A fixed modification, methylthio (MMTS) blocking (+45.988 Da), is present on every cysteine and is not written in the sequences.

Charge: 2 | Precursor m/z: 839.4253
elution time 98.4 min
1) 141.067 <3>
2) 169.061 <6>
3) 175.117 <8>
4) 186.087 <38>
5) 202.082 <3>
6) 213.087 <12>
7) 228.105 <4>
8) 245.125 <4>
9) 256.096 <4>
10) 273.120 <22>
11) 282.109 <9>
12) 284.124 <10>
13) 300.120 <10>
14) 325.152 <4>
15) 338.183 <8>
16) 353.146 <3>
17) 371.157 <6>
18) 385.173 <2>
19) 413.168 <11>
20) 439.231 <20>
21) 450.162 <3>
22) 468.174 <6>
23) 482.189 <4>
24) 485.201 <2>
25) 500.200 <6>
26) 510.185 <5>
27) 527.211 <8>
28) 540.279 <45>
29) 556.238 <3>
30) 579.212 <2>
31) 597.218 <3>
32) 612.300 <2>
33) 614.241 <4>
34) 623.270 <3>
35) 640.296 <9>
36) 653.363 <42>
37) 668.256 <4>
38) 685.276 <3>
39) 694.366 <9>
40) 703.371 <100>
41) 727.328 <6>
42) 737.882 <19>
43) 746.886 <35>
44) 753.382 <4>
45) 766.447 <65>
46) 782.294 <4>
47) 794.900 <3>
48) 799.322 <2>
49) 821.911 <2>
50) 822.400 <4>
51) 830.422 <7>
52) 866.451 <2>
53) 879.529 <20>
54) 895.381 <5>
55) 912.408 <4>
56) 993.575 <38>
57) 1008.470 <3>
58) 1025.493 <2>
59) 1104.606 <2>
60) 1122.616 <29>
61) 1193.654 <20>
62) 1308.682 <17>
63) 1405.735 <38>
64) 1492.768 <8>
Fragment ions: y1 (175.117), y2 (338.183), y3 (439.231), y4 (540.279), y5 (653.363), y6 (766.447), y7 (879.529), y8 (993.575), y9 (1122.616), y10 (1193.654), y11 (1308.682), y12 (1405.735), y12++ (703.371), y13 (1492.768), y13++ (746.886), b2 (186.087), b3 (273.120), b5 (485.201), b6 (556.238), b7 (685.276), b8 (799.322), b9 (912.408), b10 (1025.493), y9-H2O (1104.606), y12-H2O++ (694.366), y13-H2O++ (737.882), y14-H2O++ (794.900), b2-NH3 (169.061), b3-NH3 (256.096), b4-NH3 (353.146), b5-NH3 (468.174), b7-NH3 (668.256), b8-NH3 (782.294), b9-NH3 (895.381), b10-NH3 (1008.470), a3 (245.125), precursor-H2O++ (830.422), internal-NS (202.082), internal-PD (213.087), internal-SPD-H2O (282.109), internal-PDA (284.124), internal-SPD (300.120), internal-SPDA (371.157), internal-PDAE (413.168), internal-PDAEN (527.211), internal-PDAENI (640.296)
Leading candidate: ANSPDAENILLTTYR 0.99
Modified residues: none
Molecular formula: C72H116N20O26
Calculated mass: 1676.8370 Da
Mass error: -0.5 ppm
Matched intensity: 92%
Bond coverage: 13 of 14
Precursor neutral mass: 1676.836 Da
Peptide ends: one end was not made by the enzyme
Stretches of unproven order: A1-N2

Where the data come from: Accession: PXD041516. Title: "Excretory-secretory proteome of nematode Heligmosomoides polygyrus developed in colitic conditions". Source organism: Heligmosomoides polygyrus bakeri. The study compares the excretory-secretory proteins of Heligmosomoides polygyrus bakeri fourth-stage larvae, males and females, that developed in mice with dextran sulphate sodium-induced colitis or in untreated control mice. Larvae were collected six days after infection, cultured by sex, and their secreted proteins identified by LC-MS/MS. The digestion used trypsin. MS instrument: LTQ Orbitrap Elite.